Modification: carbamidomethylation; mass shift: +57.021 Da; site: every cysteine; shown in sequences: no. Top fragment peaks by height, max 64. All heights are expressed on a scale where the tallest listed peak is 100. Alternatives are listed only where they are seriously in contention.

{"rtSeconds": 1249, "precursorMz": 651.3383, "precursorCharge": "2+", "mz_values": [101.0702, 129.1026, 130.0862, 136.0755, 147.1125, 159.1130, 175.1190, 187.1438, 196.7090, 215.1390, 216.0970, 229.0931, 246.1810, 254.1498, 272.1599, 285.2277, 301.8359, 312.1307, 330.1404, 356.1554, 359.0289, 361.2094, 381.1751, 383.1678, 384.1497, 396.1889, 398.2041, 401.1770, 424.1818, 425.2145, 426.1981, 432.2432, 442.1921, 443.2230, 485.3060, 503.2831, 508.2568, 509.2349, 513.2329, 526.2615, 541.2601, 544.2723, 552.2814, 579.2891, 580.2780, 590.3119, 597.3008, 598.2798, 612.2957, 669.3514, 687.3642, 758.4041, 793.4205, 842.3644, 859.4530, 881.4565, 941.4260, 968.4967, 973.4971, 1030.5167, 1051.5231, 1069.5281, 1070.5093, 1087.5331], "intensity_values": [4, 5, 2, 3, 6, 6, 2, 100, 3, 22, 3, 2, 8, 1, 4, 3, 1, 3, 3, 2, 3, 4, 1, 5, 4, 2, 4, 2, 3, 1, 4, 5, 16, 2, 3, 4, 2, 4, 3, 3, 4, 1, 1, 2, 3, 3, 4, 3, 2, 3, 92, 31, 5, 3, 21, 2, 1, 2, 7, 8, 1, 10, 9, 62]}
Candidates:
* TLGGNTAPSAADVK 0.99
Elemental formula: C54H92N16O21
Theoretical neutral mass: 1300.6623 Da
Mass error: -0.2 ppm
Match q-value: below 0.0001
From protein: 60S acidic ribosomal protein P2 (SMACR_00256, A0A8S9A4E6)
Protein's organism: Sordaria macrospora
Residues the ladder does not order: T1-L2
Ions assigned:
ion	m/z
a2	187.14
y7	687.36
y12	1087.53
y8	758.40
b2	215.14
y9	859.45
internal PSAAD	442.19
y12-H2O	1069.53
y12-NH3	1070.51
y11	1030.52
y2	246.18
y10	973.50
y1	147.11
y1-H2O	129.10
y4	432.24
b3	272.16
y5	503.28
y3	361.21
internal PSAADV	541.26
b7-H2O	597.30
b5-NH3	426.20
y7-H2O	669.35
y6	590.31
internal GGNT	330.14
internal NT	216.10
b7-NH3	598.28
b6-H2O	526.26
internal GGN	229.09
y1-NH3	130.09
b5	443.22
b3-H2O	254.15
b5-H2O	425.21
b6	544.27

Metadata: The sample originates from Sordaria macrospora. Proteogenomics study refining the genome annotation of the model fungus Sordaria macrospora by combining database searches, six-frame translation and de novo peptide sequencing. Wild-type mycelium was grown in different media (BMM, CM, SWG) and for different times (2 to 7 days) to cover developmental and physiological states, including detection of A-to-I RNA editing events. Experimental condition: strain: R19027 (wild type); genotype: wild type; genome: PRJNA391581; material: mycelium; time: 7 days; medium: BMM liquid medium; method: trypsin digestion, pH 8. Protein cleavage by trypsin.